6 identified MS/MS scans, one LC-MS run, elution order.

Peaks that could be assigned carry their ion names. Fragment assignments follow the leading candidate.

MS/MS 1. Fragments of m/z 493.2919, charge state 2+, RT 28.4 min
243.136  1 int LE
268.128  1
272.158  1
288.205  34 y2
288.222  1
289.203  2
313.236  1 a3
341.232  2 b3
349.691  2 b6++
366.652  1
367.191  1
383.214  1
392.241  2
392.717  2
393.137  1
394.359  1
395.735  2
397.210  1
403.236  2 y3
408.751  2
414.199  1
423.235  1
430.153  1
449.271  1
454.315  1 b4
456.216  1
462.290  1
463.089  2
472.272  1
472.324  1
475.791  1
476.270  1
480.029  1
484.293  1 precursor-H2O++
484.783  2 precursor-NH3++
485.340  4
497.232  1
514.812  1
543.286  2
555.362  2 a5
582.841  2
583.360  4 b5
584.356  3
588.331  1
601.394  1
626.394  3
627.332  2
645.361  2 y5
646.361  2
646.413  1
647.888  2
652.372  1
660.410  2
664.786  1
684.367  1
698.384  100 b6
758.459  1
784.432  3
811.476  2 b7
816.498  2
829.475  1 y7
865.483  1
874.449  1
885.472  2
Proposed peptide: RLALEDLR, probability 95%
Chemical formula: C42H76N14O13; Monoisotopic mass: 984.5716 Da; Explained intensity: 67%; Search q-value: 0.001; Order not fixed by the main ion series: L2-A3

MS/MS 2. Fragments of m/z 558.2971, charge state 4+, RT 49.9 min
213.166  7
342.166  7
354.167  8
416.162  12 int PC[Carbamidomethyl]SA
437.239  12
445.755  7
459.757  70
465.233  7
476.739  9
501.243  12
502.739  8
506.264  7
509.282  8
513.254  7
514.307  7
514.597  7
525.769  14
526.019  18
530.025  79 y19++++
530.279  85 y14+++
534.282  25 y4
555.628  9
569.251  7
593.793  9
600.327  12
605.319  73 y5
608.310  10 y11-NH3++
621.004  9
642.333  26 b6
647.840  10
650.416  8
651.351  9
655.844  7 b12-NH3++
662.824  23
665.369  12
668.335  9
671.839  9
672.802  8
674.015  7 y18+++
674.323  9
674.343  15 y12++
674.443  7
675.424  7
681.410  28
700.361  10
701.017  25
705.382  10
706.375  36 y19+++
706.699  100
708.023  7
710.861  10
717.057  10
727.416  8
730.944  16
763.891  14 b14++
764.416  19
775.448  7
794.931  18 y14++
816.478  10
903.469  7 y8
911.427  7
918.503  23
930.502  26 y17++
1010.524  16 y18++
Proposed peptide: IPC[Carbamidomethyl]SALLKDDITQAVAC[Carbamidomethyl]AKR, probability 90%
Chemical formula: C94H164N28O30S2; Monoisotopic mass: 2229.1610 Da; Explained intensity: 41%; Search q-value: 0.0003; Order not fixed by the main ion series: S4-L6, L7-K8, D9-T12, Q13-A14, C17-R20

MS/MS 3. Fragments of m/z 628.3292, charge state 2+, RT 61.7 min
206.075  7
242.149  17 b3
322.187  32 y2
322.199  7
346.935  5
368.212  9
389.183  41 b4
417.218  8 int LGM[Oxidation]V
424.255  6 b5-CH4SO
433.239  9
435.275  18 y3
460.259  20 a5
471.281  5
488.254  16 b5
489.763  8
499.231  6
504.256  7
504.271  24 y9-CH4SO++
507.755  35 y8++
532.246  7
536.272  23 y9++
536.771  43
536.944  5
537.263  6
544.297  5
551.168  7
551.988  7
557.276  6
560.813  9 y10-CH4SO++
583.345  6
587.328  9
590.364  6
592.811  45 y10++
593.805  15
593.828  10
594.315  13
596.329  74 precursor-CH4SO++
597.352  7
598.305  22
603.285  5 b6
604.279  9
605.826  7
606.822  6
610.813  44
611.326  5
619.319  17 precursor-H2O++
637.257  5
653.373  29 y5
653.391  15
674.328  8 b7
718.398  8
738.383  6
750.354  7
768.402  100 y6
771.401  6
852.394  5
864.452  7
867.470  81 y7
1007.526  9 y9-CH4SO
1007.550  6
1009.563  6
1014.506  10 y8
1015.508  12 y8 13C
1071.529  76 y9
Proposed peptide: ALGM[Oxidation]VDAFIFR, probability 99%
Chemical formula: C58H90N14O15S; Monoisotopic mass: 1254.6431 Da; Explained intensity: 65%; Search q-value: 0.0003; Order not fixed by the main ion series: F10-R11

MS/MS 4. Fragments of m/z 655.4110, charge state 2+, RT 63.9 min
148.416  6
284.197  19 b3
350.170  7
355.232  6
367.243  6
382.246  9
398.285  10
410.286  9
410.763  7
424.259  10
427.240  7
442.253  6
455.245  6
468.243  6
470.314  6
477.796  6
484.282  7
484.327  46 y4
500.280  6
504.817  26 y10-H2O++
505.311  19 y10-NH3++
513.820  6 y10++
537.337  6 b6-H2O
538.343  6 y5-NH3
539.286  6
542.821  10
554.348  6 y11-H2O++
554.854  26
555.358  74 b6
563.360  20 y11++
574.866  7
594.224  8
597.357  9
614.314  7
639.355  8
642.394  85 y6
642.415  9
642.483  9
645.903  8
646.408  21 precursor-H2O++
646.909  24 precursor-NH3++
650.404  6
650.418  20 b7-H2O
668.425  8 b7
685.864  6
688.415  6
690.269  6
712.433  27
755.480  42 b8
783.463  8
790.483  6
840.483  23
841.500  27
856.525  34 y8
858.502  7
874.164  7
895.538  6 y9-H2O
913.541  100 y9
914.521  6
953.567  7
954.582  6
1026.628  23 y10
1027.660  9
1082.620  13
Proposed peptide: ALVLGTLSAPLVR, probability 99%
Chemical formula: C60H108N16O16; Monoisotopic mass: 1308.8129 Da; Explained intensity: 60%; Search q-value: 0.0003; Order not fixed by the main ion series: A1-L2, P10-R13

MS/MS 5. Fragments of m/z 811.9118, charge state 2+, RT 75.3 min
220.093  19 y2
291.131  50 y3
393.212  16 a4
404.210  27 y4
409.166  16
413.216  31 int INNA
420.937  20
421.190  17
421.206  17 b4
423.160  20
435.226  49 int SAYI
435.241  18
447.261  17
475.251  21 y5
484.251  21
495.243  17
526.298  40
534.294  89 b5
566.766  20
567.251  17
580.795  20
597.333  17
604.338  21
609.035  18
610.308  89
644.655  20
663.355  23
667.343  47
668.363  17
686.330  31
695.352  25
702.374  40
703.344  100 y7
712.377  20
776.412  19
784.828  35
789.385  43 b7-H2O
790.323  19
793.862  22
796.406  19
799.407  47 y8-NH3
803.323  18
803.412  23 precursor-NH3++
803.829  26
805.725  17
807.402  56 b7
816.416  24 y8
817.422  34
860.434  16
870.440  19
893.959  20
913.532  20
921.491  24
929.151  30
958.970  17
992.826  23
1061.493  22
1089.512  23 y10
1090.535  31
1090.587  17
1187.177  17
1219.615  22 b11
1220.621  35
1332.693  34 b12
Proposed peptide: VSAYISWINNAIASN, probability 99%
Chemical formula: C73H111N19O23; Monoisotopic mass: 1621.8100 Da; Explained intensity: 38%; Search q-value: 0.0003; Order not fixed by the main ion series: V1-Y4, S6-W7, S14-N15

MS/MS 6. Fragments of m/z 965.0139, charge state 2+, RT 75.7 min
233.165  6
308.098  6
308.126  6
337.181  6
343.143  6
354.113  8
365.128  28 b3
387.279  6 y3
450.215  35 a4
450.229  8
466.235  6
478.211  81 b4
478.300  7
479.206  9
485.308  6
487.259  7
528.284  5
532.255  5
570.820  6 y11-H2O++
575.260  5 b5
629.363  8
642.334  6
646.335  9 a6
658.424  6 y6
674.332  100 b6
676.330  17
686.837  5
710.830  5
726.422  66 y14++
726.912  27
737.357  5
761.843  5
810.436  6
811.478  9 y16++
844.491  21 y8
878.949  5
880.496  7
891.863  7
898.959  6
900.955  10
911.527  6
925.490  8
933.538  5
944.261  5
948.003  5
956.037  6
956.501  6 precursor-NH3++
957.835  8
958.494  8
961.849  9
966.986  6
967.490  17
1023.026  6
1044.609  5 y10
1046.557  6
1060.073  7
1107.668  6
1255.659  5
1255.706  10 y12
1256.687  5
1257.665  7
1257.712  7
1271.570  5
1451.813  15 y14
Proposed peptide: FC[Carbamidomethyl]GLPVPNTVGELGTVLR, probability 99%
Chemical formula: C86H141N23O25S; Monoisotopic mass: 1928.0190 Da; Explained intensity: 54%; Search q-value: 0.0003; Order not fixed by the main ion series: F1-C2, P7-N8, T9-V10, G11-E12, L13-T15, V16-R18

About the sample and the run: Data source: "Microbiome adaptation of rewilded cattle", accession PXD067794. The specimen is from Bos taurus. Sample conditions: material: feces; setting: rewilded free-ranging herd, forest and coastal foraging; extract: microbial cell protein, in-gel tryptic digest. The protease here was trypsin. Instrument for these spectra: timsTOF Pro.